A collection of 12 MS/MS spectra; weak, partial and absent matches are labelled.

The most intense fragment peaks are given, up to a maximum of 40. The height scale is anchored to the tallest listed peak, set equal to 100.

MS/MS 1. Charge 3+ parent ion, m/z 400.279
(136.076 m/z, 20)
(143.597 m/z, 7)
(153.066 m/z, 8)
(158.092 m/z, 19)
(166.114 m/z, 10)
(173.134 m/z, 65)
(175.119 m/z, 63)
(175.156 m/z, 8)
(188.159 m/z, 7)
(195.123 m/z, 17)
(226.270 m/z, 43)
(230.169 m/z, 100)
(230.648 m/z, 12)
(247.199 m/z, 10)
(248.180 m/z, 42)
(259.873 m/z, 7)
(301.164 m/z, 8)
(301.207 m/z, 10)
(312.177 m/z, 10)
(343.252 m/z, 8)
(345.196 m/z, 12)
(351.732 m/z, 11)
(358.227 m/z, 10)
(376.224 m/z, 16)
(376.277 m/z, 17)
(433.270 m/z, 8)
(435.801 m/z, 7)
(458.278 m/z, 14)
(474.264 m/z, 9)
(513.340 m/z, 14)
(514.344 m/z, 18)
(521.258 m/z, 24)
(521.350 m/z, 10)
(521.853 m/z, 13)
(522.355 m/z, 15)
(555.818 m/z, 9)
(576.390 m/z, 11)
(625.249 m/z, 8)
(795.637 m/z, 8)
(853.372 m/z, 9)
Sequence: no peptide assigned

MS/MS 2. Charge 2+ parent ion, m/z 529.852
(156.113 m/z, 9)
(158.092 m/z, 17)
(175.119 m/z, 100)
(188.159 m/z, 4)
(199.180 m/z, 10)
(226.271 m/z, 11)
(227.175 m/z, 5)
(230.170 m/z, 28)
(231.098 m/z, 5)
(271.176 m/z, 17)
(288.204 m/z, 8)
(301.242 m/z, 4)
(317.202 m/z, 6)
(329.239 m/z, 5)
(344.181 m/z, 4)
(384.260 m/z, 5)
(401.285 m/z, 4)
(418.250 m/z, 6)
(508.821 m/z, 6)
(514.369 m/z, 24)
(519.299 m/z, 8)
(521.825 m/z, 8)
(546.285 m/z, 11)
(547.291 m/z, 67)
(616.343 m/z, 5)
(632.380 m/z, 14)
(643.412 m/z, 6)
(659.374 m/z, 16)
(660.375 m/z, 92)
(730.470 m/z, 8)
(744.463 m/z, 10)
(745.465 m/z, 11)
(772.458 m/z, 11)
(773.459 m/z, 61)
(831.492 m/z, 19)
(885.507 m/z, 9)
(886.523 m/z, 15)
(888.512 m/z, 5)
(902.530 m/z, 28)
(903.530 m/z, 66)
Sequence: none found

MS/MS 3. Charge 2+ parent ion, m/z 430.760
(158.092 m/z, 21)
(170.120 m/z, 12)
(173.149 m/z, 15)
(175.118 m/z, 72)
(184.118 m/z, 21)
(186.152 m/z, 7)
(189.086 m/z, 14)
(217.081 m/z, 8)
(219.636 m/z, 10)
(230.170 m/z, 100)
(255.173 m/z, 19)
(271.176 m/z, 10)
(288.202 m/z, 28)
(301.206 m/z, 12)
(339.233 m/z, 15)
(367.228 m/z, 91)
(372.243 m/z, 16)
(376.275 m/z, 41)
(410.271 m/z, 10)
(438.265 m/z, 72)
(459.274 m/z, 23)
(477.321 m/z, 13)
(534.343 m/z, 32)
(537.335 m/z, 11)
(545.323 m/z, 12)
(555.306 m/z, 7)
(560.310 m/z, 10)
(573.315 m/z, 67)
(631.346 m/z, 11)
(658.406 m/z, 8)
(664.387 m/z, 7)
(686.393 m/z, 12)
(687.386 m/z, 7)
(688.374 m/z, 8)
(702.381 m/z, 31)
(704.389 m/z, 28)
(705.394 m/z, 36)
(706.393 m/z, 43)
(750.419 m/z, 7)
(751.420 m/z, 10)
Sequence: [+229.1629]-ATGGGIR
Match confidence: toss-up
Fragment ions: y1-NH3 at 158.092, y1 at 175.118, tag ion at 230.170, y2-NH3 at 271.176, y2 at 288.202, b1 at 301.206, b3 at 459.274, a5 at 545.323, b5-H2O at 555.306, y6 at 560.310, b5 at 573.315, a6 at 658.406, b6 at 686.393

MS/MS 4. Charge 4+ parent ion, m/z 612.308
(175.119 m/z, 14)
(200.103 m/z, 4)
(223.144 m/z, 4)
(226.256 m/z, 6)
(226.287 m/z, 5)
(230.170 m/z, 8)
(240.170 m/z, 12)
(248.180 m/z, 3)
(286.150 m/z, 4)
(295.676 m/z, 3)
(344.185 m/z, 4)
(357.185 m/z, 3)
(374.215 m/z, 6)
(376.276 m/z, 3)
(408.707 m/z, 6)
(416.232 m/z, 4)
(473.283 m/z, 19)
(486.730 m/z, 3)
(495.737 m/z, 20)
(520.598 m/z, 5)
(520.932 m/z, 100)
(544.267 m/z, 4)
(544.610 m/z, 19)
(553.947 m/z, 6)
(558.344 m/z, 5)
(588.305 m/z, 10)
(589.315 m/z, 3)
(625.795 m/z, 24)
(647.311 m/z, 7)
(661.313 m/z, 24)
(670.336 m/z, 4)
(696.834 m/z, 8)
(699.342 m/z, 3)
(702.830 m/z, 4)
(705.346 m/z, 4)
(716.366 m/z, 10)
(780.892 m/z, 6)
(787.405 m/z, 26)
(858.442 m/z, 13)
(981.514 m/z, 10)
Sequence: no reliable match

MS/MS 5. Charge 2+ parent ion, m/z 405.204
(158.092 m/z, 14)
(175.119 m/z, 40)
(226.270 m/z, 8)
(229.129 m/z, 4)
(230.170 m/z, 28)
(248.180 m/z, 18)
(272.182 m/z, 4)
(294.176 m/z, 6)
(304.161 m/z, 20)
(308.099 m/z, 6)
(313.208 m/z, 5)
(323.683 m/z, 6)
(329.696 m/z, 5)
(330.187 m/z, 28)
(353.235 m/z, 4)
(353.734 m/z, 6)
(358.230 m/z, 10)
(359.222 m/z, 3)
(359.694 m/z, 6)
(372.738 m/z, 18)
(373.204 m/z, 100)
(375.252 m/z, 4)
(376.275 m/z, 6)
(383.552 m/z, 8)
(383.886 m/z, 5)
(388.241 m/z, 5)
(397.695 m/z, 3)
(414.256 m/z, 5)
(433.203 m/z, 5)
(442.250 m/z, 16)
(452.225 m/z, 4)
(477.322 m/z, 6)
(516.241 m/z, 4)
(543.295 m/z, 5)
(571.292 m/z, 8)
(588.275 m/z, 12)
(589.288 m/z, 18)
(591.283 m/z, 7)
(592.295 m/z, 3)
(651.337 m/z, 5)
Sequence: not identified

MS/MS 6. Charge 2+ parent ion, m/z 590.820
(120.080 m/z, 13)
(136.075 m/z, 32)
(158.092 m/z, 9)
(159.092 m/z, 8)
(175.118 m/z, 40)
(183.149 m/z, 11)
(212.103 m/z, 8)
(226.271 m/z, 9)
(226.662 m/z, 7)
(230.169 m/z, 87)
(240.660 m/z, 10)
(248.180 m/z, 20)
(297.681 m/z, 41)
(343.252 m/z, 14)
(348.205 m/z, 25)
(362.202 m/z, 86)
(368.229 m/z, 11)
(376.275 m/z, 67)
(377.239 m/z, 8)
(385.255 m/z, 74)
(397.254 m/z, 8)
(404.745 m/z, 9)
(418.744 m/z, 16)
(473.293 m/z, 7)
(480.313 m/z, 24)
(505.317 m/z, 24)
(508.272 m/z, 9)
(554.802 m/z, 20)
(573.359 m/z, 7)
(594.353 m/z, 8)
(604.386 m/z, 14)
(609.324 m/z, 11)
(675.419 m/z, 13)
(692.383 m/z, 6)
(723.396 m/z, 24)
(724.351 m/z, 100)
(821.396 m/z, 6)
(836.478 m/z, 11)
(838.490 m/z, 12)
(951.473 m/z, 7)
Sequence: unknown

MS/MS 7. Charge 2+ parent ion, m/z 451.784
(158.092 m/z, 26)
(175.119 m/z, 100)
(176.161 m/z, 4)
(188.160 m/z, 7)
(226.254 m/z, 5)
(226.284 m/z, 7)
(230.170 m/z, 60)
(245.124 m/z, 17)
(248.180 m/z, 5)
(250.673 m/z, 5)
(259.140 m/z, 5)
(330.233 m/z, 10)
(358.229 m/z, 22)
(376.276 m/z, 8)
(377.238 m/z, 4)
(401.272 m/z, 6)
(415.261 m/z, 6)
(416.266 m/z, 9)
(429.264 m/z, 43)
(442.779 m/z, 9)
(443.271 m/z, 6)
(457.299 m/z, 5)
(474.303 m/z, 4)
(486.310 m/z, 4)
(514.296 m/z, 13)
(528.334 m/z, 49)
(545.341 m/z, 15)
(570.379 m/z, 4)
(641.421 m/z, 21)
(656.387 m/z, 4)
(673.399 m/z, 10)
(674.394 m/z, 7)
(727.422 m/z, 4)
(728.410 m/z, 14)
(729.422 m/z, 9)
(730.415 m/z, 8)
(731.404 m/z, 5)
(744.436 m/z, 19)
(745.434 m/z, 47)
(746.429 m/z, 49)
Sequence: [+229.1629]-AAGVLSR
Match confidence: long shot
Fragment ions: y1-NH3 at 158.092, y1 at 175.119, tag ion at 230.170, y2-NH3 at 245.124, a3 at 401.272, b3 at 429.264, p-H2O++ at 442.779, p-NH3++ at 443.271, y4 at 474.303, y5-NH3 at 514.296, b4 at 528.334, b5 at 641.421

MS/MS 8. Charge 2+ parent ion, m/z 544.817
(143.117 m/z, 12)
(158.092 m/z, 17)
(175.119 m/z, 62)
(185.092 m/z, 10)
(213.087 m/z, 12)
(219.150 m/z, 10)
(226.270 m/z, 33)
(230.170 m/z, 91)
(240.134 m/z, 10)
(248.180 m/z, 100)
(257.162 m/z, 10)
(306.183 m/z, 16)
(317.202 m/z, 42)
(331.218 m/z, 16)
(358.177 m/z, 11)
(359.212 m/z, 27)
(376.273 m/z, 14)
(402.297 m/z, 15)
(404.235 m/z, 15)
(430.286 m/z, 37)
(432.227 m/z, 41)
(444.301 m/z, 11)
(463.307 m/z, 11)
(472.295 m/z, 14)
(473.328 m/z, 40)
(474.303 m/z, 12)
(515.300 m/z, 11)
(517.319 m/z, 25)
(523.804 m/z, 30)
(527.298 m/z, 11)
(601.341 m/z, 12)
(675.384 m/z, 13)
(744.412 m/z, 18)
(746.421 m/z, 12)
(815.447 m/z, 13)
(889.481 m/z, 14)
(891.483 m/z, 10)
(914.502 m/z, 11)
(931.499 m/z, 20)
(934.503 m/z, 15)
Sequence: no confident match

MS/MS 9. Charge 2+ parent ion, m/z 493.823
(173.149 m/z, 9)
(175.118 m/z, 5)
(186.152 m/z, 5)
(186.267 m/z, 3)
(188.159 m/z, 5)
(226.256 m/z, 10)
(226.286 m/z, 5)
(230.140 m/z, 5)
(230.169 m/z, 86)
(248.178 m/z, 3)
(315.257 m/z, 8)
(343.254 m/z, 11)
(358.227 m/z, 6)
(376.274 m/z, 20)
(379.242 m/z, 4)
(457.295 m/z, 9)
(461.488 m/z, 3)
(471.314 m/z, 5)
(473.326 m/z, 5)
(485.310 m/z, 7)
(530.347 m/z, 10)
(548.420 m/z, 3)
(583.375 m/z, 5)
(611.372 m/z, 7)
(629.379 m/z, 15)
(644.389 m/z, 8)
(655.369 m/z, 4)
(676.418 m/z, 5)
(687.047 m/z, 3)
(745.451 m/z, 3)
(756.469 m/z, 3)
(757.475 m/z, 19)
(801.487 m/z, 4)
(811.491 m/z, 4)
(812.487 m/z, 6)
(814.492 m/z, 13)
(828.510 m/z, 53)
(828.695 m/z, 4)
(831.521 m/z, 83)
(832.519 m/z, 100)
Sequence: none found

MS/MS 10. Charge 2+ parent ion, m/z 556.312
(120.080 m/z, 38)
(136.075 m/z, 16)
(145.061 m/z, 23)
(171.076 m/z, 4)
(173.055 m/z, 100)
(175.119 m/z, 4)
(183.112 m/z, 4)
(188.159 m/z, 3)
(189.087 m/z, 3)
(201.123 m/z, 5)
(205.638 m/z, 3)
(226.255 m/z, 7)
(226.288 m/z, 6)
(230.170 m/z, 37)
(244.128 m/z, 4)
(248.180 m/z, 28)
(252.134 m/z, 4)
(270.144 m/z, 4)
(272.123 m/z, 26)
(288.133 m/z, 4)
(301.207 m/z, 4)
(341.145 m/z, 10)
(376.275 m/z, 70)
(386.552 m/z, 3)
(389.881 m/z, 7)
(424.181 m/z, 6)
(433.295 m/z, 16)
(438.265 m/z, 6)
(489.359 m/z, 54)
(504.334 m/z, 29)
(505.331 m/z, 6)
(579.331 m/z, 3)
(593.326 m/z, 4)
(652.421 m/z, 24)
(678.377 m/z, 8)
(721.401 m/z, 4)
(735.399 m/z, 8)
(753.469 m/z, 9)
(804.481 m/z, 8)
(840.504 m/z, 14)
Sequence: none found

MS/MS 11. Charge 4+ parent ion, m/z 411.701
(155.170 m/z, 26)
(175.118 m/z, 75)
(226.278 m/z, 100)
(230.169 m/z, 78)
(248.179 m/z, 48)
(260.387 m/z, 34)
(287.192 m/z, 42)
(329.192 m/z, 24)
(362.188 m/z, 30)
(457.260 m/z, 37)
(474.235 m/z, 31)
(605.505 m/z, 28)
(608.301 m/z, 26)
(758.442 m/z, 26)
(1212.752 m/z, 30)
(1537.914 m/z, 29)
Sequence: unknown

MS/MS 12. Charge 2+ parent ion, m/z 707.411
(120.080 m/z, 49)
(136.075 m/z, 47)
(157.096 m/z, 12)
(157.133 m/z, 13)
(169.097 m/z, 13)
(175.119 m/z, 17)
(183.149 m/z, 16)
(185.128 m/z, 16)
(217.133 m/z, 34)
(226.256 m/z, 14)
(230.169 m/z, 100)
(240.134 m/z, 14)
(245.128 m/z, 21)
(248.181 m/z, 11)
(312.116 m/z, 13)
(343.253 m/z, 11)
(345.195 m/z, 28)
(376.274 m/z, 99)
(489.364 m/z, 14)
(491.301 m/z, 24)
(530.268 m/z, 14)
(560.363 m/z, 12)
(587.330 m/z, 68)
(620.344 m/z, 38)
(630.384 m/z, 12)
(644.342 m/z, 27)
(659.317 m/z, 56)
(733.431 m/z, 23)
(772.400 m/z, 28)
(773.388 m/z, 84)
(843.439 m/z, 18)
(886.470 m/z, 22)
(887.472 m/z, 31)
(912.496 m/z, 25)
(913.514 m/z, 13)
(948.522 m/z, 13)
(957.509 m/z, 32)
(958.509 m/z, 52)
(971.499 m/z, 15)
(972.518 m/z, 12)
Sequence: no reliable match

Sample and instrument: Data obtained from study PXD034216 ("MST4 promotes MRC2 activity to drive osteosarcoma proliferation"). Species of origin: Homo sapiens. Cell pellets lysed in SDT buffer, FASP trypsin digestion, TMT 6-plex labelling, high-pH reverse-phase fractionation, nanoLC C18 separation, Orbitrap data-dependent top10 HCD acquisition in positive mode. Conditions of this sample: strain: SaOS-2; material: osteosarcoma cells; tmt mix: MST4 overexpression and empty vector control, three replicates each. The enzyme used for digestion was trypsin. MS2 spectra: HCD, acquired on Orbitrap Fusion.